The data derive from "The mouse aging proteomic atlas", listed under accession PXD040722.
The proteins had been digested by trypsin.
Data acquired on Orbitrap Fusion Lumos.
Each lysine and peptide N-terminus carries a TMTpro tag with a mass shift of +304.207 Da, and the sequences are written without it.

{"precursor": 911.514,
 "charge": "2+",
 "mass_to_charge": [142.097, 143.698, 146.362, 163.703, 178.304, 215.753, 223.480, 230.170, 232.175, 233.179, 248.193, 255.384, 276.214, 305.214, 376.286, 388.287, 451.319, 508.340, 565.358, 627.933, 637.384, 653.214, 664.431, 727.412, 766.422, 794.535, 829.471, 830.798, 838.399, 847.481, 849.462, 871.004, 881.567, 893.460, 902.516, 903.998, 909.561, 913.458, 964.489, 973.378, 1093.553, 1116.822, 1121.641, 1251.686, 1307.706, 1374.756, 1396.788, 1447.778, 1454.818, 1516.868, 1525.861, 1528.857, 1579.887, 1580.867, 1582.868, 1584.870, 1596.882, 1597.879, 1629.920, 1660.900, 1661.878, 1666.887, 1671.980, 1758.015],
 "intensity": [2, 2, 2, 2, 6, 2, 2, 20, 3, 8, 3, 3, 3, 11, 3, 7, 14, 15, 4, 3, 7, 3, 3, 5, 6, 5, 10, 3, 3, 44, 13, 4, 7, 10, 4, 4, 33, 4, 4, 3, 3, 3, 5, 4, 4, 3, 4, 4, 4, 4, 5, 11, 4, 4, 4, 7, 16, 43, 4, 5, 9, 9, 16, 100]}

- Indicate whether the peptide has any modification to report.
  Yes, the peptide carries oxidation on M4.

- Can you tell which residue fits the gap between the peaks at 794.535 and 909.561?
  The gap equals 115.026 and corresponds to aspartate (D), which has a residue mass of 115.027.

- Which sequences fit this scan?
  GKDM(+15.99)EEGK
Est. probability: 0.99

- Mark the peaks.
  y(1) at 451.319; y(2) at 508.340; y(3) at 637.384; y(4) at 766.422; y(5) at 913.458; b(2) at 794.535; b(3) at 909.561; y(5)-CH4SO at 849.462; y(6)-CH4SO at 964.489; y(7)-CH4SO at 1396.788; b(5)-CH4SO at 1121.641; b(7)-CH4SO at 1307.706; a(3) at 881.567; cleaved tag at 305.214